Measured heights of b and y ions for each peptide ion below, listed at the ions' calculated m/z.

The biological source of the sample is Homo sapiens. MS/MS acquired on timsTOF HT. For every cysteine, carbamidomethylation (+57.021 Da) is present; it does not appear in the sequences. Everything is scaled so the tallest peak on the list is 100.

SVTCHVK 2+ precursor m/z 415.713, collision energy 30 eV
[
246.181	5 <y2>,
288.155	1 <b3>,
383.240	32 <y3>,
448.186	2 <b4>,
543.271	22 <y4>,
585.245	3 <b5>,
644.318	100 <y5>,
684.313	1 <b6>,
743.387	6 <y6>
]

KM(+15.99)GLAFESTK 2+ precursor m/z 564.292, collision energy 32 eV
[
248.160	31 <y2>,
276.138	32 <b2>,
335.193	100 <y3>,
446.243	26 <b4>,
464.235	30 <y4>,
517.280	16 <b5>,
611.304	55 <y5>,
664.349	33 <b6>,
682.341	46 <y6>,
793.391	51 <b7>,
795.425	32 <y7>,
852.446	64 <y8>,
880.423	25 <b8>,
981.471	31 <b9>,
999.482	17 <y9>
]

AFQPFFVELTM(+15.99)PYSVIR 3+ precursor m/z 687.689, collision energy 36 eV
[
387.271	76 <y3>,
474.303	100 <y4>,
637.367	51 <y5>,
734.420	65 <y6>,
837.429	90 <b7>,
966.472	53 <b8>,
982.503	36 <y8>,
1224.629	94 <y10>
]

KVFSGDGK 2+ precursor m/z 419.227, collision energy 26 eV
[
228.171	29 <b2>,
319.161	17 <y3>,
376.183	19 <y4>,
462.271	19 <b4>,
463.215	47 <y5>,
519.293	22 <b5>,
610.283	100 <y6>,
634.320	23 <b6>,
709.352	39 <y7>
]

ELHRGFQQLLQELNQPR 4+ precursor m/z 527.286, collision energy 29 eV
[
272.172	29 <y2>,
380.193	100 <b3>,
498.754	45 <b8²⁺>,
514.273	57 <y4>,
611.838	96 <b10²⁺>,
627.357	45 <y5>,
756.400	49 <y6>,
757.410	38 <y12²⁺>,
868.442	50 <b7>,
884.458	42 <y7>,
996.501	53 <b8>
]

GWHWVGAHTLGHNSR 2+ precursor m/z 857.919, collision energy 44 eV
[
376.194	27 <y3>,
381.167	54 <b3>,
513.253	27 <y4>,
567.246	24 <b4>,
666.315	27 <b5>,
784.406	83 <y7>,
794.373	34 <b7>,
921.465	25 <y8>,
931.432	42 <b8>,
992.502	49 <y9>,
1049.524	100 <y10>,
1145.564	23 <b10>,
1148.592	18 <y11>,
1334.671	37 <y12>
]

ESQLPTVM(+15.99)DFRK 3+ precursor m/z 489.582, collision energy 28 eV
[
450.282	53 <y3>,
456.734	71 <y7²⁺>,
505.260	53 <y8²⁺>,
561.802	100 <y9²⁺>,
565.309	43 <y4>,
712.345	19 <y5>,
811.413	59 <y6>,
912.461	35 <y7>,
1009.514	38 <y8>,
1122.598	22 <y9>
]

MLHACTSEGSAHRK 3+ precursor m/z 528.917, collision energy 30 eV
[
382.191	52 <b3>,
436.223	80 <y8²⁺>,
440.273	99 <y3>,
511.310	57 <y4>,
566.762	61 <y10²⁺>,
598.342	50 <y5>,
602.280	100 <y11²⁺>,
655.363	42 <y6>,
670.810	45 <y12²⁺>,
784.406	54 <y7>,
871.438	35 <y8>,
972.486	44 <y9>,
987.402	29 <b9>,
1203.553	29 <y11>
]

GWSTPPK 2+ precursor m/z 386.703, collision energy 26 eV
[
244.108	71 <b2>,
244.166	51 <y2>,
341.218	100 <y3>,
442.266	57 <y4>,
529.298	33 <y5>
]

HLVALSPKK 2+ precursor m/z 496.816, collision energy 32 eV
[
251.150	60 <b2>,
275.208	78 <y2>,
350.219	91 <b3>,
372.261	24 <y3>,
421.256	67 <b4>,
459.293	27 <y4>,
534.340	31 <b5>,
572.377	42 <y5>,
621.372	100 <b6>,
643.414	88 <y6>,
718.425	24 <b7>,
742.482	63 <y7>,
846.520	26 <b8>,
855.566	50 <y8>
]

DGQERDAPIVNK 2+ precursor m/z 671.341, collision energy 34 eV
[
261.156	75 <y2>,
430.157	84 <b4>,
570.361	61 <y5>,
701.285	44 <b6>,
772.322	53 <b7>,
982.459	92 <b9>,
1081.527	100 <b10>
]

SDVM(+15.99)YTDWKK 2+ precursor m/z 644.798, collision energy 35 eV
[
203.066	7 <b2>,
275.208	13 <y2>,
302.135	48 <b3>,
449.170	27 <b4>,
461.287	57 <y3>,
576.314	19 <y4>,
612.233	18 <b5>,
677.362	68 <y5>,
713.281	11 <b6>,
828.308	5 <b7>,
840.425	100 <y6>,
987.460	67 <y7>,
1014.387	8 <b8>,
1086.529	10 <y8>,
1142.482	5 <b9>,
1201.556	3 <y9>
]

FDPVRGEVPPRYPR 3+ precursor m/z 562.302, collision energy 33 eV
[
263.103	35 <b2>,
272.172	32 <y2>,
360.155	27 <b3>,
393.224	28 <y6²⁺>,
401.198	50 <b7²⁺>,
435.235	25 <y3>,
442.759	100 <y7²⁺>,
535.791	63 <y9²⁺>,
591.336	35 <y4>,
613.841	79 <y10²⁺>,
615.325	35 <b5>,
625.836	66 <b11²⁺>,
711.902	41 <y12²⁺>,
755.894	48 <b13²⁺>,
769.415	53 <y13²⁺>,
785.442	27 <y6>,
801.389	48 <b7>,
900.457	30 <b8>,
1070.574	26 <y9>
]

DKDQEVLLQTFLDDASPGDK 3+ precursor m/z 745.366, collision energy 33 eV
[
244.129	6 <b2>,
262.140	6 <y2>,
319.161	9 <y3>,
358.167	15 <b6²⁺>,
359.156	6 <b3>,
414.709	11 <b7²⁺>,
416.214	36 <y4>,
459.214	12 <y9²⁺>,
471.251	10 <b8²⁺>,
487.215	12 <b4>,
503.246	29 <y5>,
532.748	16 <y10²⁺>,
535.280	14 <b9²⁺>,
574.283	10 <y6>,
583.272	15 <y11²⁺>,
585.804	42 <b10²⁺>,
616.257	30 <b5>,
647.302	13 <y12²⁺>,
659.338	25 <b11²⁺>,
689.310	32 <y7>,
703.844	7 <y13²⁺>,
715.326	52 <b6>,
715.880	11 <b12²⁺>,
760.386	11 <y14²⁺>,
773.393	9 <b13²⁺>,
804.337	46 <y8>,
809.920	9 <y15²⁺>,
828.410	100 <b7>,
830.907	7 <b14²⁺>,
866.425	8 <b15²⁺>,
874.441	10 <y16²⁺>,
909.941	6 <b16²⁺>,
917.421	42 <y9>,
941.494	41 <b8>,
958.468	4 <b17²⁺>,
1064.490	20 <y10>,
1069.552	36 <b9>,
1165.537	22 <y11>,
1170.600	13 <b10>,
1293.596	9 <y12>,
1317.668	8 <b11>
]